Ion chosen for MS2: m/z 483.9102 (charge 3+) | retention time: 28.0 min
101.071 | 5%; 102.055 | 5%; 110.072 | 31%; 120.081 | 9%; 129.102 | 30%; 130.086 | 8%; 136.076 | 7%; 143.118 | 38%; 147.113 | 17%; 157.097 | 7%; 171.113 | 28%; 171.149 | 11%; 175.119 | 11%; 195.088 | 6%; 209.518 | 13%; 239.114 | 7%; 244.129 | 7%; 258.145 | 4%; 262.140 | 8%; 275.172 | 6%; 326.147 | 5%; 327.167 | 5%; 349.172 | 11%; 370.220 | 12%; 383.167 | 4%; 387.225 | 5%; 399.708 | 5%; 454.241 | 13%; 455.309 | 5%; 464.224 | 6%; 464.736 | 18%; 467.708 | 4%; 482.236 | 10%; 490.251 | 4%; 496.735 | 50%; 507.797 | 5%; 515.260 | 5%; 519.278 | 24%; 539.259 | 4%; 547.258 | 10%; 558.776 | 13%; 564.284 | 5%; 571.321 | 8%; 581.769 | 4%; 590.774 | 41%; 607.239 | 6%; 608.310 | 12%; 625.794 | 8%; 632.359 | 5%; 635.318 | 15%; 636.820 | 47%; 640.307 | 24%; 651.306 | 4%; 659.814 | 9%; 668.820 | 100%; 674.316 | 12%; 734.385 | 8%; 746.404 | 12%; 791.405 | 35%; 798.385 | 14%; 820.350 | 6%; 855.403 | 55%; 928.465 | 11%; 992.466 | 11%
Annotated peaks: {"102.06": "immonium E", "110.07": "immonium H", "129.10": "internal-GV-CO", "136.08": "immonium Y", "143.12": "a2", "157.10": "internal-GV", "171.11": "b2", "175.12": "y1", "195.09": "internal-HG", "239.11": "internal-TH", "244.13": "internal-GVS", "326.15": "internal-STH", "383.17": "internal-STHG", "464.74": "y8-CH4SO²⁺", "496.74": "y8²⁺", "515.26": "y9-CH4SO²⁺", "547.26": "y9²⁺", "558.78": "y10-CH4SO²⁺", "564.28": "y4", "571.32": "y5-CH4SO", "581.77": "b11²⁺", "590.77": "y10²⁺", "608.31": "y11-CH4SO²⁺", "635.32": "y5", "636.82": "y12-CH4SO²⁺", "640.31": "y11²⁺", "659.81": "y12-H2O²⁺", "668.82": "y12²⁺", "734.39": "y6-CH4SO", "791.41": "y7-CH4SO", "798.39": "y6", "855.40": "y7", "928.47": "y8-CH4SO", "992.47": "y8"}
Top candidate: LGVSTHGYAEM(ox)LR (near certain)
Mods: oxidation on M11; Calculated mass: 1448.7082 Da; Mass error: +0.4 ppm; Bonds covered: 11 of 12; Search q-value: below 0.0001; Species: Cupriavidus necator; Neutral mass: 1448.709 Da

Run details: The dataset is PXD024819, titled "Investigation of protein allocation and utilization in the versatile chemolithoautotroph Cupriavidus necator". The analysed material came from Cupriavidus necator H16. Recorded for this sample: strain: H16 (DSM 428); genome: GCA_000009285.2; material: whole cells; setting: chemostat steady state; medium: minimal medium, ammonium limitation (fructose carbon source); dilution rate: 0.20 per hour. The peptides result from digestion with trypsin. Instrument used: Q Exactive HF. Fragmentation used: HCD.